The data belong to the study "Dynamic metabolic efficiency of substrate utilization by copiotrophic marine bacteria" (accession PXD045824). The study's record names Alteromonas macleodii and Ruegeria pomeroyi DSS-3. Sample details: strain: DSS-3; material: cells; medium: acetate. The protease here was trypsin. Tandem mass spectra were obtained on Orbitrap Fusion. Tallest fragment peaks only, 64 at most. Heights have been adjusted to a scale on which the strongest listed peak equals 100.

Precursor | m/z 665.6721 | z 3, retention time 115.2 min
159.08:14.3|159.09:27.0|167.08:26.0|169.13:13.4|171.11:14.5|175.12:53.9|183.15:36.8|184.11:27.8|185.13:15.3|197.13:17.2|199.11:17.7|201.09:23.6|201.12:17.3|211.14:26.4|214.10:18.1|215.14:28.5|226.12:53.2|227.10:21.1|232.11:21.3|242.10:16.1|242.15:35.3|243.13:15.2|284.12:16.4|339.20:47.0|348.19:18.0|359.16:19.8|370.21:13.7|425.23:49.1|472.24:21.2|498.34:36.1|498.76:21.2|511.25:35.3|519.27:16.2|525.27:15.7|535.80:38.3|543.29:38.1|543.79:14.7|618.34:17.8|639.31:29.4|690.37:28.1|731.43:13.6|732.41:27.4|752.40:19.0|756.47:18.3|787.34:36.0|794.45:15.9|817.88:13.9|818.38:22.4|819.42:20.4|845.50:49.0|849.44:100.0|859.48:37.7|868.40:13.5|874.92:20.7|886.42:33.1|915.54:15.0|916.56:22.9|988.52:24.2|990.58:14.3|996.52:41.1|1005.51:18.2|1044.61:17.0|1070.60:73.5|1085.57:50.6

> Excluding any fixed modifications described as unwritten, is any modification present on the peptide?
No, nothing to report.

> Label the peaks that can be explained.
y7 = 849.44, y7(2+) = 425.23, internal-PIQ = 339.20, y8 = 996.52, b8 = 787.34, y4 = 511.25, b9 = 886.42, y5 = 639.31, b5 = 472.24, y8(2+) = 498.76, b4 = 359.16, y6 = 752.40, y3 = 348.19, b6-H2O = 525.27, b2 = 159.08, b9-H2O = 868.40

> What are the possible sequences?
TGEALAEDVIFPIQYSNK
Reliability: firm, 99%

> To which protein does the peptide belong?
Uncharacterized protein (SPO2769, Q5LPT0, Ruegeria pomeroyi), residues 210 to 227.